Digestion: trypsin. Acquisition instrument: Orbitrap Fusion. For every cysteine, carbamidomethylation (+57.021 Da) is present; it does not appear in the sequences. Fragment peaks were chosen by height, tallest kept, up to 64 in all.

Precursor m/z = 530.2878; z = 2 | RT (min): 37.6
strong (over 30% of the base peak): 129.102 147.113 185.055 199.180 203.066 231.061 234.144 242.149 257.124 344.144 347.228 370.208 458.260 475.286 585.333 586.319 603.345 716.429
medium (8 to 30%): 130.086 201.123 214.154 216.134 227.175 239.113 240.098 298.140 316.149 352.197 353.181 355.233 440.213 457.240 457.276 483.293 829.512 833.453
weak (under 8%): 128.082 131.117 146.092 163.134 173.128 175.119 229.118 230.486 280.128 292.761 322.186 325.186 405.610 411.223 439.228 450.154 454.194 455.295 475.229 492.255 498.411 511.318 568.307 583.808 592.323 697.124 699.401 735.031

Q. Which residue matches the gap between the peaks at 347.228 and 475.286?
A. The observed gap, 128.058, agrees with the residue mass of glutamine (Q), 128.059.

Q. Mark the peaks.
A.
129.102,y1-H2O
130.086,y1-NH3
147.113,y1
173.128,internal-IS-CO
199.180,internal-LL-CO
201.123,internal-IS
203.066,a2
214.154,internal-LQ-CO
216.134,y2-H2O
227.175,internal-LL
229.118,internal-DL
231.061,b2
234.144,y2
242.149,internal-LQ
257.124,internal-QQ
316.149,a3
344.144,b3
347.228,y3
355.233,internal-LLQ
370.208,internal-LQQ
457.240,internal-QQIS
457.276,y4-H2O
458.260,y4-NH3
475.286,y4
483.293,internal-LLQQ
585.333,y5-H2O
586.319,y5-NH3
603.345,y5
699.401,y6-NH3
716.429,y6
829.512,y7

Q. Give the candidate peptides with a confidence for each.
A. DDLLQQISK (confident)

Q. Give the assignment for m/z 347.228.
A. The annotation at m/z 347.228 is y3, which stands for the last 3 residues (ISK), charge 1+.

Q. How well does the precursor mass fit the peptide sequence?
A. Error in ppm: +0.2 (calculated m/z 530.2877).